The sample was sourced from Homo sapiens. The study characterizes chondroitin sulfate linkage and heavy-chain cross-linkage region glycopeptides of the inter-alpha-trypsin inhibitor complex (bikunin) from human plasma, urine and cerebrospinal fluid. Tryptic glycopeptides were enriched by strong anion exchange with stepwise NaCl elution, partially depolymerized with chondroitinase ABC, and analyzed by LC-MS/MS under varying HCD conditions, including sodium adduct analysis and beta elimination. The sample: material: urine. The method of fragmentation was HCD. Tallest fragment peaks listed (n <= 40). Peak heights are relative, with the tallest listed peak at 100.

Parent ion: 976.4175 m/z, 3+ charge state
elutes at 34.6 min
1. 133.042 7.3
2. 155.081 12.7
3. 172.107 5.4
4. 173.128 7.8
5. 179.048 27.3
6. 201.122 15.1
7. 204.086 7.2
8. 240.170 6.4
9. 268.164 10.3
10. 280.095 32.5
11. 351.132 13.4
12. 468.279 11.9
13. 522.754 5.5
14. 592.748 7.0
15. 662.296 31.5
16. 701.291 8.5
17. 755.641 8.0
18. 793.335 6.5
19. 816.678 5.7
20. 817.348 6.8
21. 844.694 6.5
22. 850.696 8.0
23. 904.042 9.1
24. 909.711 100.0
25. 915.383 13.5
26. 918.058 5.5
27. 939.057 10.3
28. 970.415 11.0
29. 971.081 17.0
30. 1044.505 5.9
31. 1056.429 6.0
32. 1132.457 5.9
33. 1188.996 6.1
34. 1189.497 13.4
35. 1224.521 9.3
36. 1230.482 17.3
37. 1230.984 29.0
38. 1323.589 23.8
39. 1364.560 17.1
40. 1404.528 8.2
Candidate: LSPGLGC(cam)TDVDEC(cam)AEPGLSHC(cam)HALATC(cam) - 0.90
Elemental formula: C118H187N35O44S4 | Error: -1.6 ppm | Intensity explained: 61% | Protein: Uromodulin (UMOD, P07911) | Residues: 100-126 | Species: Homo sapiens
Fragment annotation: imm. C(cam) (133.042), a2 (173.128), y1 (179.048), b2 (201.122), int(PGL) (268.164), y2 (280.095), y3 (351.132), b5 (468.279), y12++ (662.296), y25+++ (909.711), parent-H2O+++ (970.415), y9 (1056.429), y22++ (1230.482), y22++ iso1 (1230.984), y12 (1323.589)